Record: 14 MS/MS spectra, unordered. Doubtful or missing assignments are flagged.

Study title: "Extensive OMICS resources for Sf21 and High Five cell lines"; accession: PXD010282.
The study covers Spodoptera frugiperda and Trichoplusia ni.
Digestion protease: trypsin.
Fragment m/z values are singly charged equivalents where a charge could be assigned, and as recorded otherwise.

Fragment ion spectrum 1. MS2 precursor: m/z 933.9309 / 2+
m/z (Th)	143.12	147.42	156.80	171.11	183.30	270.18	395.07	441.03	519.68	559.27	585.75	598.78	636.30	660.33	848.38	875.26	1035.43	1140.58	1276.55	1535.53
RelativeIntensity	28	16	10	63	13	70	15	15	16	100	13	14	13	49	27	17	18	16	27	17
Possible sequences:
#1 AVVASYNQDAGMTPEDAK - highly likely, 90%
Explained peaks: 559.27 -> y5, 660.33 -> y6, 848.38 -> y8, 1276.55 -> y12, 171.11 -> b2, 270.18 -> b3, 143.12 -> a2

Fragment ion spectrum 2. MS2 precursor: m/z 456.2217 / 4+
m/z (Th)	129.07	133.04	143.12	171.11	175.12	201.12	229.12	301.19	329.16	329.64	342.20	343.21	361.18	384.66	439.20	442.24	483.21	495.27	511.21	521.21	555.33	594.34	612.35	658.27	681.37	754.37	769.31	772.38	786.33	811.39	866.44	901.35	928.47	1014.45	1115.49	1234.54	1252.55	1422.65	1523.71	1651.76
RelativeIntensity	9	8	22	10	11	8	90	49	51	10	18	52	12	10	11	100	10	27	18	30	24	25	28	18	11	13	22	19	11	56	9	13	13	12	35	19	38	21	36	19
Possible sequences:
#1 VAGATGLHTLDQHC(cam)GER - almost certain, 99%
Explained peaks: 175.12 -> y1, 361.18 -> y3, 521.21 -> y4, 658.27 -> y5, 329.64 -> y5++, 786.33 -> y6, 901.35 -> y7, 1014.45 -> y8, 1115.49 -> y9, 1252.55 -> y10, 1422.65 -> y12, 1523.71 -> y13, 1651.76 -> y15, 171.11 -> b2, 769.31 -> y6-NH3, 384.66 -> y6-H2O++, 1234.54 -> y10-H2O, 143.12 -> a2, 133.04 -> imm. C(cam)

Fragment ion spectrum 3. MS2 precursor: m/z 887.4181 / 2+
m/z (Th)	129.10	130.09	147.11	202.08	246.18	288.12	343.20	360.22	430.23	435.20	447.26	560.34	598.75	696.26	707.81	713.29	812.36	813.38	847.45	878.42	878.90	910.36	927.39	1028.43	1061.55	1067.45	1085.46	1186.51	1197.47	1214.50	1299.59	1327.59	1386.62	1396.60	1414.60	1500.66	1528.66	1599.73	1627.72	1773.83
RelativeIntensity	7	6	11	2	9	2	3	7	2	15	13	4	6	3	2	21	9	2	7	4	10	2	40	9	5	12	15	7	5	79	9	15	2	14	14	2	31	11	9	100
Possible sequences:
#1 RYDYDVDTGEISNVK - almost certain, 99%
Explained peaks: 147.11 -> y1, 246.18 -> y2, 360.22 -> y3, 447.26 -> y4, 560.34 -> y5, 847.45 -> y8, 1061.55 -> y10, 435.20 -> b3, 713.29 -> b5, 812.36 -> b6, 927.39 -> b7, 1028.43 -> b8, 1085.46 -> b9, 1214.50 -> b10, 1327.59 -> b11, 1414.60 -> b12, 707.81 -> b12++, 1528.66 -> b13, 1627.72 -> b14, 129.10 -> y1-H2O, 130.09 -> y1-NH3, 343.20 -> y3-NH3, 430.23 -> y4-NH3, 1599.73 -> y14-H2O, 696.26 -> b5-NH3, 910.36 -> b7-NH3, 1067.45 -> b9-H2O, 1197.47 -> b10-NH3, 598.75 -> b10-H2O++, 1396.60 -> b12-H2O, 1186.51 -> a10, 1299.59 -> a11, 1386.62 -> a12, 1500.66 -> a13, 878.42 -> p-H2O++, 878.90 -> p-NH3++, 1773.83 -> p, 202.08 -> internal-SN, 288.12 -> internal-TGE

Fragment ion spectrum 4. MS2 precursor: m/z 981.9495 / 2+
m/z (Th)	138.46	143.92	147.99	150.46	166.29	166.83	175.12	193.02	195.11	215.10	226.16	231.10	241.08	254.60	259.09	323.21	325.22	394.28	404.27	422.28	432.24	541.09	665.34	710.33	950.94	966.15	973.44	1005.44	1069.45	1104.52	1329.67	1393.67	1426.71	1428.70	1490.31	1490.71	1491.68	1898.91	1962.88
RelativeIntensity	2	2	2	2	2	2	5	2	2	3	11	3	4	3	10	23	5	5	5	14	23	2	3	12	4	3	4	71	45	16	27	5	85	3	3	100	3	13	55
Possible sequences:
#1 EEVDPPKVPM(ox)DYDWAR - highly likely, 90%
Explained peaks: 175.12 -> y1, 432.24 -> y3, 710.33 -> y5, 1069.45 -> y8, 1393.67 -> y11, 1490.71 -> y12, 259.09 -> b2, 1005.44 -> y8-CH4SO, 1104.52 -> y9-CH4SO, 1329.67 -> y11-CH4SO, 1426.71 -> y12-CH4SO, 241.08 -> b2-H2O, 231.10 -> a2, 973.44 -> p-NH3++, 1962.88 -> p, 323.21 -> internal-PPK, 325.22 -> internal-PKV, 422.28 -> internal-PPKV

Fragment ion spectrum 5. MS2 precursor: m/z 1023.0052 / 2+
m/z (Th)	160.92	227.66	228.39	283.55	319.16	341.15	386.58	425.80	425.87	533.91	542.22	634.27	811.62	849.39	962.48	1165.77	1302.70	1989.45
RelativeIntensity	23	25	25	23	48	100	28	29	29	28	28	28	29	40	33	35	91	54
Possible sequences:
#1 SDSPQDIVQLLESSNIDGK - about even, 60%
Explained peaks: 319.16 -> y3, 849.39 -> y8, 962.48 -> y9, 1302.70 -> y12, 341.15 -> internal-PQD

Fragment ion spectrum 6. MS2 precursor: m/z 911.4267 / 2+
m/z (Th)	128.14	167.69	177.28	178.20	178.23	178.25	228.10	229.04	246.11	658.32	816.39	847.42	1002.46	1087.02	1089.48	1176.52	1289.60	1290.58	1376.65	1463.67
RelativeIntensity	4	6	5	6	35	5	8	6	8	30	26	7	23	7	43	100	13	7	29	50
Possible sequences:
#1 TGSISSLSSGESAPQEER - almost certain, 99%
Explained peaks: 658.32 -> y5, 816.39 -> y7, 1002.46 -> y9, 1089.48 -> y10, 1176.52 -> y11, 1289.60 -> y12, 1376.65 -> y13, 1463.67 -> y14, 246.11 -> b3, 228.10 -> b3-H2O

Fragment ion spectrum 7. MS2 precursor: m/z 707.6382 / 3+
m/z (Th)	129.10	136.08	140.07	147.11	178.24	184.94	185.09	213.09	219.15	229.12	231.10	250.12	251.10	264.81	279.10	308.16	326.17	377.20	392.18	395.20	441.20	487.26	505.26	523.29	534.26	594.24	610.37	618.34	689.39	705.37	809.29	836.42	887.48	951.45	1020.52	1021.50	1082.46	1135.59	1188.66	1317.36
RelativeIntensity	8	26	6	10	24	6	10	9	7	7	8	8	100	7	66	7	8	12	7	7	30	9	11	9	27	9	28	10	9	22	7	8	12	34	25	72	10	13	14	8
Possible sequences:
#1 ETLDYSDNTMDM(ox)AIQTEK - highly likely, 90%
Explained peaks: 147.11 -> y1, 377.20 -> y3, 505.26 -> y4, 618.34 -> y5, 689.39 -> y6, 836.42 -> y7, 951.45 -> y8, 231.10 -> b2, 129.10 -> y1-H2O, 487.26 -> y4-H2O, 213.09 -> b2-H2O, 326.17 -> b3-H2O, 441.20 -> b4-H2O, 392.18 -> internal-LDY, 136.08 -> imm. Y

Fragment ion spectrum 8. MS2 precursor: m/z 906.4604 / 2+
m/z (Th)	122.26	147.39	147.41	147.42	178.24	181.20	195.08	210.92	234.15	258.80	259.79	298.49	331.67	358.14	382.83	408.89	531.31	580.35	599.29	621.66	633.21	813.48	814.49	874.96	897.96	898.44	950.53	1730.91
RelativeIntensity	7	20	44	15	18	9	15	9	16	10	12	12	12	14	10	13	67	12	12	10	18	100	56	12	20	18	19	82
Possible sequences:
#1 QM(ox)VC(cam)DVLHPGKPTVSK - highly likely, 90%
Explained peaks: 234.15 -> y2, 531.31 -> y5, 813.48 -> y8, 950.53 -> y9, 358.14 -> b3-NH3, 633.21 -> b5-NH3, 897.96 -> p-NH3++

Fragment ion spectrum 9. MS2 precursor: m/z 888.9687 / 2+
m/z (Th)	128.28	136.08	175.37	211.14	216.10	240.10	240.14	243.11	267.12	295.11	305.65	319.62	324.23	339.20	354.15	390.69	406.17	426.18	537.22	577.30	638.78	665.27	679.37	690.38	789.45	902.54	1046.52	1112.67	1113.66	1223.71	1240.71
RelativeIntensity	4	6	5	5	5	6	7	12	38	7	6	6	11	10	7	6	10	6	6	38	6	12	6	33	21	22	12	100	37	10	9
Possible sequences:
#1 MYGGQQPILVLSQNTK - highly likely, 90%
Explained peaks: 577.30 -> y5, 690.38 -> y6, 789.45 -> y7, 902.54 -> y8, 1112.67 -> y10, 295.11 -> b2, 537.22 -> b5, 665.27 -> b6, 1223.71 -> y11-NH3, 267.12 -> a2, 211.14 -> internal-PI, 216.10 -> internal-SQ, 243.11 -> internal-QN, 324.23 -> internal-PIL, 339.20 -> internal-QPI, 406.17 -> internal-YGGQ, 136.08 -> imm. Y

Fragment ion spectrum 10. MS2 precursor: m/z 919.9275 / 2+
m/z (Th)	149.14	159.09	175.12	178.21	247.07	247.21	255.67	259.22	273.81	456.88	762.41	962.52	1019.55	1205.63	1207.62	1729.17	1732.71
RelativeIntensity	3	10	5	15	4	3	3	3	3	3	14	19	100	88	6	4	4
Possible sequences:
#1 MDSNWWGSITQASTVR - highly likely, 90%
Explained peaks: 175.12 -> y1, 762.41 -> y7, 962.52 -> y9, 1019.55 -> y10, 1205.63 -> y11, 247.07 -> b2, 159.09 -> imm. W

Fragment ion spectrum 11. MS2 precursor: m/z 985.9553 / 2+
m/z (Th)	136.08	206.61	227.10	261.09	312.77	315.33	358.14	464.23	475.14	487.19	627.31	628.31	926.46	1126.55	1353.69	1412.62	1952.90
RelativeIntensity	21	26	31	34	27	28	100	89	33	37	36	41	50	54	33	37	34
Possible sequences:
#1 MPEMENLSIGEIYTSEK - highly likely, 90%
Explained peaks: 464.23 -> y4, 627.31 -> y5, 926.46 -> y8, 1126.55 -> y10, 1353.69 -> y12, 358.14 -> b3, 261.09 -> internal-EM, 487.19 -> internal-PEME, 136.08 -> imm. Y

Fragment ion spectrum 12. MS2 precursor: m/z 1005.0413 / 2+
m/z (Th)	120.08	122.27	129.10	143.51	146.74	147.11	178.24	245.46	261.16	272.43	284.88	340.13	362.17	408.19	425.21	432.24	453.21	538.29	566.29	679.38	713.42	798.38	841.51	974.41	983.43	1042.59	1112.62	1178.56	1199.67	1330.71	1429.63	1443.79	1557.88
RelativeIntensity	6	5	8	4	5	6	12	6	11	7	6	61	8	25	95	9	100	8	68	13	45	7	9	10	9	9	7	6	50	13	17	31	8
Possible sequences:
#1 (pyro)-QNNIILMSAAEKPEILNK - almost certain, 99%
Explained peaks: 147.11 -> y1, 261.16 -> y2, 713.42 -> y6, 841.51 -> y7, 1112.62 -> y10, 1199.67 -> y11, 1330.71 -> y12, 1443.79 -> y13, 340.13 -> b3, 453.21 -> b4, 566.29 -> b5, 679.38 -> b6, 129.10 -> y1-H2O, 425.21 -> a4

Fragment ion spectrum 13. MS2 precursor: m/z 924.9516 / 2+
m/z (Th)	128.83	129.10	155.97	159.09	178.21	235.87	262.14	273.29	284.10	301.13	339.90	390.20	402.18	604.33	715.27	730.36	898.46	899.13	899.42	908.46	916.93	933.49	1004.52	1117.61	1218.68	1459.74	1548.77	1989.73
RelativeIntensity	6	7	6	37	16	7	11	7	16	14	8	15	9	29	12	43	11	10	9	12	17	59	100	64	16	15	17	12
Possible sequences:
#1 WNTDNTLATDITIQDK - almost certain, 99%
Explained peaks: 262.14 -> y2, 390.20 -> y3, 604.33 -> y5, 933.49 -> y8, 1004.52 -> y9, 1117.61 -> y10, 1218.68 -> y11, 1548.77 -> y14, 301.13 -> b2, 402.18 -> b3, 129.10 -> y1-H2O, 284.10 -> b2-NH3, 715.27 -> b6-NH3, 159.09 -> imm. W

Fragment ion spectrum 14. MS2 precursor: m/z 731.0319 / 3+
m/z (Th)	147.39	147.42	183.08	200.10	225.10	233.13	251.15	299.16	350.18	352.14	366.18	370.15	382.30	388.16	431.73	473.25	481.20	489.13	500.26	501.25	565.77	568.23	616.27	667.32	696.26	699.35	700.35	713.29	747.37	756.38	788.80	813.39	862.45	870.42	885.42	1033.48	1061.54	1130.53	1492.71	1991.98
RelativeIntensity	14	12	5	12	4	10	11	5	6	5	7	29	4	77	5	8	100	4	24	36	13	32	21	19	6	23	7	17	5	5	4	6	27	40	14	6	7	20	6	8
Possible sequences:
#1 AQPPPHAPPPAPYGGGPGGGAGGAR - highly likely, 90%
Explained peaks: 756.38 -> y10, 813.39 -> y11, 870.42 -> y12, 1033.48 -> y13, 1130.53 -> y14, 565.77 -> y14++, 1991.98 -> y23, 200.10 -> b2, 699.35 -> b7, 350.18 -> b7++, 1061.54 -> b11, 1492.71 -> b16, 183.08 -> b2-NH3, 473.25 -> b5-H2O, 500.26 -> internal-PPPHA